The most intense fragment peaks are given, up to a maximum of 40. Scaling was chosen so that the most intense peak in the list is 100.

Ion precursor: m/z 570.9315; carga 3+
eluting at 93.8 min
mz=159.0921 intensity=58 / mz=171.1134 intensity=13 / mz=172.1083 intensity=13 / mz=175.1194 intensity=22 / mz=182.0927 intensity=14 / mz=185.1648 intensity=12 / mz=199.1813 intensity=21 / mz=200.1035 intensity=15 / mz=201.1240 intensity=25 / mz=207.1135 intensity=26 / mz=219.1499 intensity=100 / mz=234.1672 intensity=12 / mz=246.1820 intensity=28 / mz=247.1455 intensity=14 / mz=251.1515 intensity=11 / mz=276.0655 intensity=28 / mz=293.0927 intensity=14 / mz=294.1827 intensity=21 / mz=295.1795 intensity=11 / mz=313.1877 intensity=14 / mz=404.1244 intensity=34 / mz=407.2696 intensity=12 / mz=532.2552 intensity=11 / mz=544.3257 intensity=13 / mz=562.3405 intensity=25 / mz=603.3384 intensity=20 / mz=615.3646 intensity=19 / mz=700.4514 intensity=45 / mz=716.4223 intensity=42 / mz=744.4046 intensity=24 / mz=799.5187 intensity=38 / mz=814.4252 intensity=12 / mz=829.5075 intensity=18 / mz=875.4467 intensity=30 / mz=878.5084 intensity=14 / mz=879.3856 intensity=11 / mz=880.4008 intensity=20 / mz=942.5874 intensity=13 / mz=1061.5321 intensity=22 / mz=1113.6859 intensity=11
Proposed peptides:
  FVC[Carbamidomethyl]DQWMEAHLFK: 99%
Modifications: carbamidomethylation on C3
Formula: C79H111N19O20S2
Calculated monoisotopic mass: 1709.7694 Da
Precursor error: +1.9 ppm
Explained intensity: 38%
Cleavages seen: 8 of 12
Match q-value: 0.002
Taxon: Bombyx mori
Order not shown by the fragments: F1-V2, C3-Q5, F12-K13
Annotation: 294.1827 y2 +FK | 407.2696 y3 +L | 544.3257 y4 +H | 615.3646 y5 +A | 744.4046 y6 +E | 875.4467 y7 +M | 1061.5321 y8 +W | 247.1455 b2 +FV | 219.1499 a2 | 404.1244 int(C[Carbamidomethyl]DQ) | 159.0921 imm. W

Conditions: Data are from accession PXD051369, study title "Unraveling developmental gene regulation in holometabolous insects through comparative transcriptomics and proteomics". The sample derives from Bombyx mori. Experimental condition: material: whole animal; time: pupa, day 3 post-pupation; stage: pupa. Peptides were produced with trypsin as the protease. Fragment spectra were generated by HCD and measured on Orbitrap Exploris 480.